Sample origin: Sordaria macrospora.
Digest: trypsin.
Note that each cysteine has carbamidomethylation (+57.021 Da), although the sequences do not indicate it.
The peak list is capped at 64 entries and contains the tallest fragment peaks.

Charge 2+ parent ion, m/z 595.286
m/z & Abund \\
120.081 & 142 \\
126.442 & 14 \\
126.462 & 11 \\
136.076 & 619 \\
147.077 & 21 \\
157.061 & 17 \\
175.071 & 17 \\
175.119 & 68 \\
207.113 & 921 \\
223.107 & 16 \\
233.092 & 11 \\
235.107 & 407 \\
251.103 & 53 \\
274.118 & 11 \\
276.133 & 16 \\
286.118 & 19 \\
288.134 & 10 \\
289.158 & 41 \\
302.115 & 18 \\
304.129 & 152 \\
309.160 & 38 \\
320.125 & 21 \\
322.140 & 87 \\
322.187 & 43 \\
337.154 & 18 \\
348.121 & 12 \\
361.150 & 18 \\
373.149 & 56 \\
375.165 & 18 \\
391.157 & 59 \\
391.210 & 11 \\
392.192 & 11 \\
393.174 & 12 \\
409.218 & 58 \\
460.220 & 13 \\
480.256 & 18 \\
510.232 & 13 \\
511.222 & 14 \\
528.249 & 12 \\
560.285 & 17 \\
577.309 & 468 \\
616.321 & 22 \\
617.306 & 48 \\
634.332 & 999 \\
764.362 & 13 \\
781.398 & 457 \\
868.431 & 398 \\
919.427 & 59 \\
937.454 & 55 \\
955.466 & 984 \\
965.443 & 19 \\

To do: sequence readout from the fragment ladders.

In neutral form, the 2+ precursor at m/z 595.286 has a mass of 1188.557 Da.

Starting from water plus a proton (19.018), the y series reads from the C-terminus:
y1 175.119: +156.101 = R
y2 322.187: +147.068 = F
y3 409.218: +87.031 = S
y4 480.256: +71.038 = A
y5 577.309: +97.053 = P
y6 634.332: +57.023 = G
y7 781.398: +147.066 = F
y8 868.431: +87.033 = S
y9 955.466: +87.035 = S
How far from the last y ion to MH+? 234.10 = a gap consistent with A + Y, or F + S, or H + P

b ladder from the N-terminus, baseline proton = 1.007:
b2 235.107: +234.100 = a gap consistent with A + Y, or F + S, or H + P
b3 322.140: +87.033 = S

Reading, N- to C-terminus: [234.100 Da]SSFGPASFR (unresolved stretches are given as masses).

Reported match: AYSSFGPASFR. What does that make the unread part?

AY accounts for the 234.100 gap (calc. 234.100).
The whole peptide comes to 1188.556 Da, against 1188.557 measured.

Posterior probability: 99%
Peak labels: imm. F = 120.081; imm. Y = 136.076; int(SS-CO) = 147.077; int(SS-H2O) = 157.061; int(SS) = 175.071; y1 = 175.119; a2 = 207.113; int(YS-CO) = 223.107; int(YS-H2O) = 233.092; b2 = 235.107; int(YS) = 251.103; y5²⁺ = 289.158; b3-H2O = 304.129; b3 = 322.140; y2 = 322.187; b4-H2O = 391.157; y3-H2O = 391.210; y3-NH3 = 392.192; y3 = 409.218; y4 = 480.256; y5-NH3 = 560.285; y5 = 577.309; y6-H2O = 616.321; y6-NH3 = 617.306; y6 = 634.332; y7 = 781.398; y8 = 868.431; y9-H2O = 937.454; y9 = 955.466